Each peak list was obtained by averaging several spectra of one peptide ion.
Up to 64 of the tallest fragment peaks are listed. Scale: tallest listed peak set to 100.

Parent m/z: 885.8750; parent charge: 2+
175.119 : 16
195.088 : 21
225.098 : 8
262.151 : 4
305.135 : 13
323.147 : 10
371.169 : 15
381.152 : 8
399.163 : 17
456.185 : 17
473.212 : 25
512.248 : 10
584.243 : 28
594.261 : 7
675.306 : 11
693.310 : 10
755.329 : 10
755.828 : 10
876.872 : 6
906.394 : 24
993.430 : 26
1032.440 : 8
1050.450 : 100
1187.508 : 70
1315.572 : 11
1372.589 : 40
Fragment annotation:
ion	m/z
y1+	175.119
y2+	262.151
y4+	512.248
y5+	675.306
y8+	906.394
y9+	993.430
y10+	1050.450
y11+	1187.508
y11++	594.261
y12+	1315.572
y13+	1372.589
b4+	399.163
b5+	456.185
b6+	584.243
y10-H2O+	1032.440
b4-H2O+	381.152
a4+	371.169
precursor-H2O++	876.872
internal-HG	195.088
internal-SH	225.098
internal-HGQ	323.147
What it could be:
* SSSHGQHGSGSSYSYSR, 0.99
Modified residues: none
Cleavages seen: 10 of 16
Species: Homo sapiens
Stretches of unproven order: S1-H4, G10-S12, S14-Y15

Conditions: Species of origin: Homo sapiens. Fragmentation method: HCD.